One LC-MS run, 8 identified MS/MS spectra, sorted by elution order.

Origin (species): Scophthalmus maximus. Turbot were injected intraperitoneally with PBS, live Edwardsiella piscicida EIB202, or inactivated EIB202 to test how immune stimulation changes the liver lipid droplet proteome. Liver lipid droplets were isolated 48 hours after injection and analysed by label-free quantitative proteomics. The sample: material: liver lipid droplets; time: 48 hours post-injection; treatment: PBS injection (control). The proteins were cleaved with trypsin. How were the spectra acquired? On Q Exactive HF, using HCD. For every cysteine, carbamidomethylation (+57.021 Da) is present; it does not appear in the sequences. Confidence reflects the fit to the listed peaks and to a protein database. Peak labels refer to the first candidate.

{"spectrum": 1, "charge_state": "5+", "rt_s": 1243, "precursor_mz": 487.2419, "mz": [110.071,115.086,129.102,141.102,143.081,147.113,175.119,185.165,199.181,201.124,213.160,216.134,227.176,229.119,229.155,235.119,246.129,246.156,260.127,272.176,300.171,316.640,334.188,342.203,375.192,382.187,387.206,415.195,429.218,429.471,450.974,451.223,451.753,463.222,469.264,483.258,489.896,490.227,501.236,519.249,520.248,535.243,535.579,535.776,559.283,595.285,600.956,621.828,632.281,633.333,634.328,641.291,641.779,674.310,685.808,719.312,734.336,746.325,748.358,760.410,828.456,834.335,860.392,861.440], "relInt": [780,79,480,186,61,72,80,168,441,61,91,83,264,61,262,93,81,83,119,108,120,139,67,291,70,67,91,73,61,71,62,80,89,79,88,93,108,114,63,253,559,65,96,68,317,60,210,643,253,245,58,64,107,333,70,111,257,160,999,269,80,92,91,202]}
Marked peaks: y1 +R = 175.119, y2 +A = 246.156, y3 +E = 375.192, y5 +PC = 632.281, y5²⁺ = 316.640, y6 +S = 719.312, y7 +D = 834.335, y12²⁺ = 685.808, y13²⁺ +P = 734.336, y13³⁺ = 489.896, y14³⁺ +H = 535.579, y16³⁺ +PV = 600.956, b2 +HP = 235.119, b3 +F = 382.187, b4 +H = 519.249, b4²⁺ = 260.127, b7 +LPV = 828.456, b8²⁺ +H = 483.258, y11-H2O²⁺ = 641.291, y11-NH3²⁺ = 641.779, b4-H2O = 501.236, internal PVH = 334.188, internal PAQLSH = 634.328, immonium H = 110.071, y13³⁺+i = 490.227
Rank 1: HPFHLPVHPAQLSHDSPCEAR, probability 99%
Neutral mass: 2431.173 Da
Probable second peptide in the scan: IWDPATDR (2+, m/z 487.24): b2 = 300.171, b3 = 415.195, y5 = 559.283, y6 = 674.310, y7 = 860.392

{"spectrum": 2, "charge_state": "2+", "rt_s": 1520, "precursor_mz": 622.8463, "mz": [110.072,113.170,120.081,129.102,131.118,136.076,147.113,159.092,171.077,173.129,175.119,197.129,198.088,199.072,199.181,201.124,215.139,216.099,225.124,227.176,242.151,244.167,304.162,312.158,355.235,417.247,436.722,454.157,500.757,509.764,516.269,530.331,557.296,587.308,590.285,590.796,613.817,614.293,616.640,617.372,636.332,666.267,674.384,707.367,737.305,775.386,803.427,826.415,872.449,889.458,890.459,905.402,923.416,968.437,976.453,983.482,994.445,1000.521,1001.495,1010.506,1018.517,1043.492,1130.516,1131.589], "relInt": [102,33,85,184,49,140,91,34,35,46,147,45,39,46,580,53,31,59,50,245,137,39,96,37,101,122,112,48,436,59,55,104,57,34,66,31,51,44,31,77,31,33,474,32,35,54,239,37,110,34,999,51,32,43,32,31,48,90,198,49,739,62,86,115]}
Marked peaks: y1 +R = 175.119, y2 +E = 304.162, y3 +I = 417.247, y4 +L = 530.331, y6 +GS = 674.384, y7 +E = 803.427, y8 +S = 890.459, y9 +Q = 1018.517, y9²⁺ = 509.764, b2 +IL = 227.176, b3 +Q = 355.235, y8-H2O = 872.449, y9-NH3 = 1001.495, y9-H2O²⁺ = 500.757, y10-H2O²⁺ = 557.296, a2 = 199.181, internal SL-CO = 173.129, internal QS-H2O = 198.088, internal SL = 201.124, internal QS = 216.099, internal LQ = 242.151
Rank 1: ILQSEGSLIER, probability 99%
Neutral mass: 1243.678 Da

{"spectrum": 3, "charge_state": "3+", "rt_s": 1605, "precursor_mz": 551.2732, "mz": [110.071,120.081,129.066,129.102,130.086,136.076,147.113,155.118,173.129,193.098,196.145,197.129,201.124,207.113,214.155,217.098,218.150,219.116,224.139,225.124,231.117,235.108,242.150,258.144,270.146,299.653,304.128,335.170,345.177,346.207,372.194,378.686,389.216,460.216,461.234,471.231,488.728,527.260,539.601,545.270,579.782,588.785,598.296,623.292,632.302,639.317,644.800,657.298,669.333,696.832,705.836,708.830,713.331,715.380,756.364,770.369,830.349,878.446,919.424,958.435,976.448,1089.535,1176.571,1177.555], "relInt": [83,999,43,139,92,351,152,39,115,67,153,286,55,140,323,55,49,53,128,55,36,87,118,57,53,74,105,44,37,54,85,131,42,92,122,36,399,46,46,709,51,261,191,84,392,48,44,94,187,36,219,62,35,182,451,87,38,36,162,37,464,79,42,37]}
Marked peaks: y1 +K = 147.113, y2 +A = 218.150, y3 +Q = 346.207, y4 +D = 461.234, y5 +H = 598.296, y5²⁺ = 299.653, y6 +A = 669.333, y6²⁺ = 335.170, y7 +S = 756.364, y7²⁺ = 378.686, y8 +Y = 919.424, y8²⁺ = 460.216, y9 +G = 976.448, y9²⁺ = 488.728, y10 +L = 1089.535, y10²⁺ = 545.270, y11 +S = 1176.571, y11²⁺ = 588.785, y12²⁺ +S = 632.302, y13²⁺ +F = 705.836, b2 +QL = 242.150, b3 +F = 389.216, y1-H2O = 129.102, y1-NH3 = 130.086, y2-NH3 = 201.124, y9-H2O = 958.435, y11-H2O²⁺ = 579.782, y12-H2O²⁺ = 623.292, y13-H2O²⁺ = 696.832, b2-H2O = 224.139, b2-NH3 = 225.124, b3-NH3 = 372.194, b7-H2O = 715.380, b8-H2O = 878.446, b12-H2O²⁺ = 644.800, b13-H2O²⁺ = 708.830, a2 = 214.155, internal FS-CO = 207.113, internal FS-H2O = 217.098, internal FS = 235.108, internal SLG = 258.144, internal SSLG = 345.177, immonium H = 110.071, immonium F = 120.081, immonium Y = 136.076
Rank 1: QLFSSLGYSAHDQAK, probability 99%
Neutral mass: 1650.798 Da

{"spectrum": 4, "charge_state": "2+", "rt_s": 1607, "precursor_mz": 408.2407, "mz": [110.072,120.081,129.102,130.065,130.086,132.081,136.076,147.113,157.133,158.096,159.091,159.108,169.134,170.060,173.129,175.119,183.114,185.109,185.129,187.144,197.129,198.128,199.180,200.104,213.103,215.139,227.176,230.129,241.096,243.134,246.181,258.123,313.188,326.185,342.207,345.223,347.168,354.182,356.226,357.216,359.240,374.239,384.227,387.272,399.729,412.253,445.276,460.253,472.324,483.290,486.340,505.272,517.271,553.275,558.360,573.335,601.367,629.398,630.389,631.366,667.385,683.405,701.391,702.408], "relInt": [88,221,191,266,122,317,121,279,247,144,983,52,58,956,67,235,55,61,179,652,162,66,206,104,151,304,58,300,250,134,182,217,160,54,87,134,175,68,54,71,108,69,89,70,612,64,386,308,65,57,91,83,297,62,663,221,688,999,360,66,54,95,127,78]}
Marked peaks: y1 +K = 147.113, y2 +V = 246.181, y3 +Q = 374.239, y4 +A = 445.276, y5 +L = 558.360, y6 +A = 629.398, b2 +WA = 258.123, y1-H2O = 129.102, y1-NH3 = 130.086, y3-H2O = 356.226, y3-NH3 = 357.216, b5-NH3 = 553.275, a2 = 230.129, p-NH3²⁺ = 399.729, internal LAQ = 313.188, internal ALAQ = 384.227, internal LAQV = 412.253, immonium W = 159.091
Rank 1: WALAQVK, probability 99%
Neutral mass: 814.467 Da

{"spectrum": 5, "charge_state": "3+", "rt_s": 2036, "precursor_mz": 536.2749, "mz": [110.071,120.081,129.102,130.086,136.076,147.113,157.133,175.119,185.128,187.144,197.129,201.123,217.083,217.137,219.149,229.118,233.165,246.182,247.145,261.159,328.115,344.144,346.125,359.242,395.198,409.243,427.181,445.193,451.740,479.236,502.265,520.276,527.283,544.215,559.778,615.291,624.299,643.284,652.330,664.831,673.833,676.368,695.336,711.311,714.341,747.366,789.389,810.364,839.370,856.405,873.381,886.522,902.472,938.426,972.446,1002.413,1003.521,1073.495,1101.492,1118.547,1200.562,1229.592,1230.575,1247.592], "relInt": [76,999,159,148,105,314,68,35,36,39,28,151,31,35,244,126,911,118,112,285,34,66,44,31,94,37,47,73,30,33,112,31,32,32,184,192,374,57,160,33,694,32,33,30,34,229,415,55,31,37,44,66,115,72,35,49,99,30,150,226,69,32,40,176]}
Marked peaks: y1 +K = 147.113, y2 +V = 246.182, y3 +Y = 409.243, y5 +DQ = 652.330, y6 +H = 789.389, y6²⁺ = 395.198, y7 +I = 902.472, y7²⁺ = 451.740, y8 +T = 1003.521, y8²⁺ = 502.265, y9 +D = 1118.547, y9²⁺ = 559.778, y10 +E = 1247.592, y10²⁺ = 624.299, y11²⁺ +V = 673.833, y12²⁺ +F = 747.366, b2 +LF = 261.159, y1-H2O = 129.102, y1-NH3 = 130.086, y4-NH3 = 520.276, y10-NH3 = 1230.575, y10-H2O²⁺ = 615.291, y11-H2O²⁺ = 664.831, a2 = 233.165, internal VE-CO = 201.123, internal DT = 217.083, internal FV-CO = 219.149, internal VE = 229.118, internal FV = 247.145, internal EDT-H2O = 328.115, internal VED = 344.144, internal EDT = 346.125, internal VEDT = 445.193, internal HDQY = 544.215, immonium H = 110.071, immonium F = 120.081, immonium Y = 136.076
Rank 1: LFVEDTIHDQYVK, probability 99%
Neutral mass: 1605.803 Da

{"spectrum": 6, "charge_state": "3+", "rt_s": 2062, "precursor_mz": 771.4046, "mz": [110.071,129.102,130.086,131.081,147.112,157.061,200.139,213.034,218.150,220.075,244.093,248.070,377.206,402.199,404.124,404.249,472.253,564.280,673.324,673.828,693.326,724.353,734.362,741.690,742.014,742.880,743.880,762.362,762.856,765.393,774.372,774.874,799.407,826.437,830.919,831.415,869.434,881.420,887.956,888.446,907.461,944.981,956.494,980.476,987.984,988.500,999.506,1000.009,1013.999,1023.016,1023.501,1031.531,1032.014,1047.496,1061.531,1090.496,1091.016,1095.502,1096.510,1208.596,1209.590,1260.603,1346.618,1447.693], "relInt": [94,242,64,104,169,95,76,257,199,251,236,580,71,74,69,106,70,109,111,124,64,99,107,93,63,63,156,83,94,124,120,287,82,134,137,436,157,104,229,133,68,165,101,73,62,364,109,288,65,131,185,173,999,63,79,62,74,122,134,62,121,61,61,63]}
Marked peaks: y1 +K = 147.112, y3 +TE = 377.206, y9 = 1061.531, y13²⁺ = 743.880, b4 = 472.253, b7 +PEK = 826.437, b15²⁺ = 869.434, y1-H2O = 129.102, y1-NH3 = 130.086, y14-NH3²⁺ = 799.407, p-H2O³⁺ = 765.393
Rank 1: SIRDPEKPNTLEELDVVTEK, probability 90%
Neutral mass: 2311.192 Da
Probable second peptide in the scan: SCSSNLLTTHLDVM[Oxidation]SQDSVAK (3+, m/z 770.36): y2 = 218.150, b2 = 248.070, y4 = 404.249, y7 = 734.362, y9 = 980.476, y10 = 1095.502

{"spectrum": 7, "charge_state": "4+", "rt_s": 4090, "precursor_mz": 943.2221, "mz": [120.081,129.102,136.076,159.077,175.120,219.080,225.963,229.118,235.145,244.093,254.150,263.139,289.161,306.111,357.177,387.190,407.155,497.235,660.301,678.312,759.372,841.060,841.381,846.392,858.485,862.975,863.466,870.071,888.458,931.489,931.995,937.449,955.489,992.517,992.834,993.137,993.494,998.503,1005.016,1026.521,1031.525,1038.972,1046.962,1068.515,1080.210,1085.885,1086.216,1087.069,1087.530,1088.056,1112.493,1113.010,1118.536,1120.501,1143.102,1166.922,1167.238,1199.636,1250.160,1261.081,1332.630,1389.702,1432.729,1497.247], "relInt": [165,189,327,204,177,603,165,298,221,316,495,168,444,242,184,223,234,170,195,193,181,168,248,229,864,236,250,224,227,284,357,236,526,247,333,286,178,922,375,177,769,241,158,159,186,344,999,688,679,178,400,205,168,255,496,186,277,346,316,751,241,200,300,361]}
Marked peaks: y1 +R = 175.120, y7 = 858.485, y16²⁺ = 931.489, y17²⁺ +F = 1005.016, y19²⁺ +IY = 1143.102, y20²⁺ +L = 1199.636, y21²⁺ +T = 1250.160, y24²⁺ +SDY = 1432.729, y24³⁺ = 955.489, y25²⁺ +E = 1497.247, y25³⁺ = 998.503, y26³⁺ +V = 1031.525, y27³⁺ +Y = 1085.885, y29³⁺ +DQ = 1166.922, b2 +GT = 159.077, b4 +LD = 387.190, b6 +QY = 678.312, b3-H2O = 254.150, b5-H2O = 497.235, b6-H2O = 660.301, b7-H2O = 759.372, internal LD = 229.118, internal YV-CO = 235.145, internal DQ = 244.093, internal YV = 263.139, internal LDQ = 357.177, internal DQY = 407.155, immonium F = 120.081, immonium Y = 136.076, y16²⁺+i = 931.995, y27³⁺+i = 1086.216
Rank 1: GTLDQYVESDYTLIYFHHGLTSENKPSLSWLR, probability 90%
Neutral mass: 3768.859 Da

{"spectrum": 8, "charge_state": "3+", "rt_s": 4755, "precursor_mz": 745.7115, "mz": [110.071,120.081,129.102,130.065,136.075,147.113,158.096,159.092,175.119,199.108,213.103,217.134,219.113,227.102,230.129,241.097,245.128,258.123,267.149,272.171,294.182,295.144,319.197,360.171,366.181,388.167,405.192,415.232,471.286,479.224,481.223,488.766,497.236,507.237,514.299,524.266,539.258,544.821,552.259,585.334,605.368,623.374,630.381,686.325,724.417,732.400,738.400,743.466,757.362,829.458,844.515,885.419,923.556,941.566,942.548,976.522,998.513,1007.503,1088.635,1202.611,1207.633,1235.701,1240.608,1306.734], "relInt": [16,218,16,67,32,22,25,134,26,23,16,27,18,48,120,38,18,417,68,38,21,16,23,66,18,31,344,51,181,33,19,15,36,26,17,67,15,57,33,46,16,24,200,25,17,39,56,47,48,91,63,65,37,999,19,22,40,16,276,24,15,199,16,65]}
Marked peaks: y1 +R = 175.119, y4 +NSY = 539.258, y5 +F = 686.325, y6 +A = 757.362, y7 +Q = 885.419, y8 +L = 998.513, y10 +NQ = 1240.608, b5 = 497.236, b5-H2O = 479.224, immonium F = 120.081, immonium Y = 136.075
Rank 1: [Gln->pyro-Glu]-QLANSLSAVQNQLQAFNSYR, probability 90%
Neutral mass: 2234.113 Da